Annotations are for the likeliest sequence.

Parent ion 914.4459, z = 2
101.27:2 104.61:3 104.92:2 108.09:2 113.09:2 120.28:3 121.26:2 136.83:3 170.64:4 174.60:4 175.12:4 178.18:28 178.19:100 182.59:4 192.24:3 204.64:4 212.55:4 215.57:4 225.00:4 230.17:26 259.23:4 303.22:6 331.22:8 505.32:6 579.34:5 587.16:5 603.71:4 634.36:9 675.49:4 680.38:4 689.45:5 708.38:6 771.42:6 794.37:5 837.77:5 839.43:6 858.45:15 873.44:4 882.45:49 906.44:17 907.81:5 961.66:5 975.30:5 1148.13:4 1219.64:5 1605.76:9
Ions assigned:
  505.32 y2 +EK(tmt)
  634.36 y3 +E
  771.42 y4 +H
  858.45 y5 +S
  331.22 b1 +(tmt)-T
  579.34 b3 +FT
  708.38 b4 +E
  906.44 b6-CH4SO
  303.22 a1
  680.38 a4
  882.45 precursor-CH4SO 2+
  230.17 tag ion
Candidate peptides: {"(tmt)-TFTEM(ox)DSHEEK(tmt)": 0.90}
Modifications: a TMT 6/10/11-plex tag on the N-terminus, oxidation on M5 and a TMT 6/10/11-plex tag on K11 | Elemental formula: C72[13C]8H124N16[15N]2O28S | Backbone bonds with an ion: 7 of 10 | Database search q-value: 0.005 | Protein's organism: Homo sapiens

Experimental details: The sample was taken from Homo sapiens. Enzyme: trypsin. Acquisition details: instrument Q Exactive, fragmentation HCD.